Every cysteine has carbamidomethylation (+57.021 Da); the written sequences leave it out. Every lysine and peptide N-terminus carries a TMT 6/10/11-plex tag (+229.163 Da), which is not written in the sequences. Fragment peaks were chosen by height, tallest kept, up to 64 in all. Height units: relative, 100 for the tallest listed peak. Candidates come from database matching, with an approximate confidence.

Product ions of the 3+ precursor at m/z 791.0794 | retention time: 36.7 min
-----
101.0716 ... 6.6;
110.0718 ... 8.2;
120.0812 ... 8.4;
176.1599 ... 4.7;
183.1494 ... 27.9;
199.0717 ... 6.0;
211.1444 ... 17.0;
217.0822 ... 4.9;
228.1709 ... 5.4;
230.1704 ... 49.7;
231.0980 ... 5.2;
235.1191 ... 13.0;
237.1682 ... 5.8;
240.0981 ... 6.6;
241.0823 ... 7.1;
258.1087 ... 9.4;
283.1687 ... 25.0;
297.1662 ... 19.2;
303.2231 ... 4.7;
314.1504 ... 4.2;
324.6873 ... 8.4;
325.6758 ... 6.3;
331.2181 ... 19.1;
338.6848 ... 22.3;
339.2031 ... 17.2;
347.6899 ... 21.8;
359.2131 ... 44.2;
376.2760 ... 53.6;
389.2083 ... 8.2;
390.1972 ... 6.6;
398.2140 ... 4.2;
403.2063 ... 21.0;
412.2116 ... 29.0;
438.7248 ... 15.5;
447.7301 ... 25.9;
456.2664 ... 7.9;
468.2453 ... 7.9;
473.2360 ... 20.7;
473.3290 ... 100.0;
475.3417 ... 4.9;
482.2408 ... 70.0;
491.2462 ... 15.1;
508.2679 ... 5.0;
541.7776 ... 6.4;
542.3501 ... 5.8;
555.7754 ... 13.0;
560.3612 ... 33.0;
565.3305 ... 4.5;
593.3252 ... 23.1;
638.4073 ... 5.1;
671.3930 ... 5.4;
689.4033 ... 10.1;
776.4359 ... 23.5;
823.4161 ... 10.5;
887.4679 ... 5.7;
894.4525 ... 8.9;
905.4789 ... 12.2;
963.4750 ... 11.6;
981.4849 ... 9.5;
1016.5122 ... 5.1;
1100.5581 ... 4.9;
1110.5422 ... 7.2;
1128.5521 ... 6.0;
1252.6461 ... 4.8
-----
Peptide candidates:
1. EPHTEASFPLQESESPK (firm, 99%)
Mods: only the fixed ones
Molecular formula: C99[13C]8H165N23[15N]2O35
Calculated mass: 2370.2109 Da
Matched intensity: 87%
Bonds covered: 14 of 16
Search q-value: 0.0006
Organism: Mus musculus
Assigned peaks:
- 473.3290: y2
- 482.2408: b7-H2O++
- 376.2760: y1
- 230.1704: tag ion
- 359.2131: b1
- 560.3612: y3
- 412.2116: b5++
- 183.1494: internal-PL-CO
- 447.7301: b6++
- 776.4359: y5
- 593.3252: b3
- 338.6848: b4-H2O++
- 347.6899: b4++
- 403.2063: b5-H2O++
- 297.1662: b3++
- 331.2181: a1
- 339.2031: internal-PLQ
- 211.1444: internal-PL
- 438.7248: b6-H2O++
- 491.2462: b7++
- 555.7754: b8-H2O++
- 235.1191: internal-PH
- 905.4789: y6
- 963.4750: b7-H2O
- 823.4161: b5
- 689.4033: y4
- 981.4849: b7
- 258.1087: internal-QE
- 894.4525: b6
- 120.0812: imm. F
- 110.0718: imm. H
- 456.2664: b2
- 468.2453: internal-PLQE
- 1110.5422: b8-H2O
- 240.0981: internal-QE-H2O
- 101.0716: imm. Q
- 1128.5521: b8
- 199.0717: internal-ES-H2O
- 237.1682: y2++
- 542.3501: y3-H2O
- 887.4679: y6-H2O
- 671.3930: y4-H2O
- 231.0980: internal-TE
- 1016.5122: y7-NH3
- 508.2679: y7-H2O++
- 217.0822: internal-ES
- 1100.5581: a8
- 565.3305: a3

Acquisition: The origin of the sample is Mus musculus. The peptides result from digestion with trypsin. For these measurements the instrument was Q Exactive and fragmentation was done by HCD.